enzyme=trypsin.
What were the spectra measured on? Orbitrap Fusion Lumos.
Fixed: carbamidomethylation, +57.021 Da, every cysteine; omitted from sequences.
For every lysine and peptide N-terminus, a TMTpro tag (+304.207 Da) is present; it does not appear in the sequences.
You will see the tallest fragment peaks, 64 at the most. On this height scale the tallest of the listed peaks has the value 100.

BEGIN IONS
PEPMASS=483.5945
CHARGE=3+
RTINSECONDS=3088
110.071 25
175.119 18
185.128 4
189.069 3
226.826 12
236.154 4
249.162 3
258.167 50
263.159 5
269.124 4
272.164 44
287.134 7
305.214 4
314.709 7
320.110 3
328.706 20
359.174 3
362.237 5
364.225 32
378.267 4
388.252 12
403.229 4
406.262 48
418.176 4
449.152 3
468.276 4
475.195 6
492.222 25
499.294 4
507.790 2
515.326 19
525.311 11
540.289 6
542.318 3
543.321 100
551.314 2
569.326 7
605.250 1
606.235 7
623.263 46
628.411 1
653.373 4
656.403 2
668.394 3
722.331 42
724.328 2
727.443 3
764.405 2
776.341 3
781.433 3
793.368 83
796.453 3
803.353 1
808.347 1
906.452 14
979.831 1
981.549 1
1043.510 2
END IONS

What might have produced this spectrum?
THIAVMGMER (prob. 99%)

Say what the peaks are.
175.119  y(1)
492.222  y(4)
623.263  y(5)
722.331  y(6)
793.368  y(7)
906.452  y(8)
1043.510  y(9)
406.262  b(1)
543.321  b(2)
272.164  b(2) 2+
656.403  b(3)
328.706  b(3) 2+
727.443  b(4)
364.225  b(4) 2+
507.790  b(7) 2+
287.134  y(2)-NH3
418.176  y(3)-NH3
475.195  y(4)-NH3
605.250  y(5)-H2O
606.235  y(5)-NH3
776.341  y(7)-NH3
525.311  b(2)-H2O
263.159  b(2)-H2O 2+
378.267  a(1)
515.326  a(2)
628.411  a(3)
185.128  IA internal
189.069  MG internal
320.110  MGM internal
359.174  AVMG internal
449.152  MGME internal
110.071  Imm-H
305.214  intact tag
Likely also present: YTVQLHVER [z=3] - y(3) 403.229, y(4) 540.289, b(2) 569.326, y(5) 653.373, b(3) 668.394, y(6) 781.433, b(4) 796.453, y(8) 981.549